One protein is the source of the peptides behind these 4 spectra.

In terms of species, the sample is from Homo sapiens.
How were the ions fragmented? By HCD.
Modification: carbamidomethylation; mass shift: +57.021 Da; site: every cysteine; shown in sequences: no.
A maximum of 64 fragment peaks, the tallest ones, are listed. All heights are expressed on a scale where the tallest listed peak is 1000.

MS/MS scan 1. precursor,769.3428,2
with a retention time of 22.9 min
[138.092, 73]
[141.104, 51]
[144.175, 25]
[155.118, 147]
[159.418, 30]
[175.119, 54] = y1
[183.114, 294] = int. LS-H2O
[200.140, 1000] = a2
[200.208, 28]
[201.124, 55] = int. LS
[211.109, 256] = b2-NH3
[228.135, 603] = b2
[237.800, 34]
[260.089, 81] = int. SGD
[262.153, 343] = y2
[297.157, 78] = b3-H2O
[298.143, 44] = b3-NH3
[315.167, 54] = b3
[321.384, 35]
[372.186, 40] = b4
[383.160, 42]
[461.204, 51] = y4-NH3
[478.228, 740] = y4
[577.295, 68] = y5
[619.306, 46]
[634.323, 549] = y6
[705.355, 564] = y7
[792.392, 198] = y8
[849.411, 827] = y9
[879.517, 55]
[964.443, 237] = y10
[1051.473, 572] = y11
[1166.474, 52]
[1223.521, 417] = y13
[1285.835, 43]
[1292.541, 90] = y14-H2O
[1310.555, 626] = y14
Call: NLSGDSDGSAGVSESR
Conf.: firm, 99%
Runners-up: none

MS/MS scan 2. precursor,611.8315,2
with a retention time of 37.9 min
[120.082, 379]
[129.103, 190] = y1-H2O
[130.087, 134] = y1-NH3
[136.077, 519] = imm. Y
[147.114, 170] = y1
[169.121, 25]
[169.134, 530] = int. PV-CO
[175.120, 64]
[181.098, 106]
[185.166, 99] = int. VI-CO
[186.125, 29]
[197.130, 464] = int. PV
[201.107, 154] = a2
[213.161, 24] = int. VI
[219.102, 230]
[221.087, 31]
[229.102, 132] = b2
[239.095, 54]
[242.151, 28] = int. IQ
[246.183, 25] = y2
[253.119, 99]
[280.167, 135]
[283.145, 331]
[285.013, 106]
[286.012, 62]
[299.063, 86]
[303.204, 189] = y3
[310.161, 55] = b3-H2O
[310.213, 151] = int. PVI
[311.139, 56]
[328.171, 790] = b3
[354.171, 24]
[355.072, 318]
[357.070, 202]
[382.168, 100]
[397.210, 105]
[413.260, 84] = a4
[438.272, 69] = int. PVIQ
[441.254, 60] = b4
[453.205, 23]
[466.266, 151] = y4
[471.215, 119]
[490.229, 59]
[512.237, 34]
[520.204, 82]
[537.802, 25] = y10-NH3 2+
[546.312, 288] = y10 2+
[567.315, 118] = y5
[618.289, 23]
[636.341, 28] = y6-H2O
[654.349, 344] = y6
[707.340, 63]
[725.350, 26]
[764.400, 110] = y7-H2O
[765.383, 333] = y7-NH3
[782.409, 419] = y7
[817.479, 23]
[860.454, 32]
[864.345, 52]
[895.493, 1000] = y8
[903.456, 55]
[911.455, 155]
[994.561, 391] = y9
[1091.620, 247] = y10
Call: MPVIQSTYGVK
Conf.: firm, 99%
Runners-up: none

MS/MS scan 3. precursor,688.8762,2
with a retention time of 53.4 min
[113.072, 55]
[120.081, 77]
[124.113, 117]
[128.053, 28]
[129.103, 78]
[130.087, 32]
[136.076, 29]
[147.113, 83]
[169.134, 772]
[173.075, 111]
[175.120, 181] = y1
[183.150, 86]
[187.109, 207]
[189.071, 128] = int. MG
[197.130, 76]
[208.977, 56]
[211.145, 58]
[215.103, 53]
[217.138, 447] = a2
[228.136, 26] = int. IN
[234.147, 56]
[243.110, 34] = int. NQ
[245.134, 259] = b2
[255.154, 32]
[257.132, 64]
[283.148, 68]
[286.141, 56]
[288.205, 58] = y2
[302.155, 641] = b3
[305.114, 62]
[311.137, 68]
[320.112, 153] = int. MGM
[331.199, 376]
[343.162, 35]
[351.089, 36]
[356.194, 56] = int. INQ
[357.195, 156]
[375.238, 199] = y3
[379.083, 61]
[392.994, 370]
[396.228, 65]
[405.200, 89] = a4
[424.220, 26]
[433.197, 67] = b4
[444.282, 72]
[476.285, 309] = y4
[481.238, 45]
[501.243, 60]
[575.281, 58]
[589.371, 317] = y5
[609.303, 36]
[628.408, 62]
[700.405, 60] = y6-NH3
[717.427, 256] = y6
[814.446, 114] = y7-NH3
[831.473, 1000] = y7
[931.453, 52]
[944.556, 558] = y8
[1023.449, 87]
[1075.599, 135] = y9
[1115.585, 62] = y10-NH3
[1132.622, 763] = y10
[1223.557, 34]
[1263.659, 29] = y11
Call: LMGMINQLTSLR
Conf.: firm, 99%
Runners-up: none

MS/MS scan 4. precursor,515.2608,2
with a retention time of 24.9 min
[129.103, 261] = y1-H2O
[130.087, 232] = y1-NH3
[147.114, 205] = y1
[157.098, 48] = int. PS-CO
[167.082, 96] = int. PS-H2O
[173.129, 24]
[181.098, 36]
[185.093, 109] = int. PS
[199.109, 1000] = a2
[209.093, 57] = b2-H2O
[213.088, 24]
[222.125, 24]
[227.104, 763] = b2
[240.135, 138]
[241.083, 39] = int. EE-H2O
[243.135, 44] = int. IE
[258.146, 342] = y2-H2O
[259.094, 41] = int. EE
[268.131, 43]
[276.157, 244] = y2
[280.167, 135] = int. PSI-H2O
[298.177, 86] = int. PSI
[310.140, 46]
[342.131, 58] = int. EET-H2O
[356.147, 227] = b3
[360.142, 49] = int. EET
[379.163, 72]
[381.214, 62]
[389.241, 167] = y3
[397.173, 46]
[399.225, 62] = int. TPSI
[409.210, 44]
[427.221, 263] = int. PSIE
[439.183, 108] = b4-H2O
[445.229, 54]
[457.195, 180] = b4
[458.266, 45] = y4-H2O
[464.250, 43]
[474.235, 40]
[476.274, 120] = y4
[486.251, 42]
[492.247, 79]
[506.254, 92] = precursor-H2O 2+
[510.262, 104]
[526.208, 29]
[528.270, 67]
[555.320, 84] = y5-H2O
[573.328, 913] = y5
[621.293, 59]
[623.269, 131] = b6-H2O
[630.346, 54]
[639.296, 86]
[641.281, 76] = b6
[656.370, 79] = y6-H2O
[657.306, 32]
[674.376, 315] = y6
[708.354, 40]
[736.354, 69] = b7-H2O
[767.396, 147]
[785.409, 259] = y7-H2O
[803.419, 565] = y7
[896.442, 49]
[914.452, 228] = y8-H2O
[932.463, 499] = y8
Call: PEETPSIEK
Conf.: firm, 99%
Runners-up: none

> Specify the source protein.
Transcription factor SOX-5 (SOX5, P35711).

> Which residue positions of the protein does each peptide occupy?
PEETPSIEK (159-167), LMGMINQLTSLR (202-213), NLSGDSDGSAGVSESR (526-541), MPVIQSTYGVK (706-716).

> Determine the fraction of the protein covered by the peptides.
Of the 763 residues in the protein, the peptides cover 48, or 6%.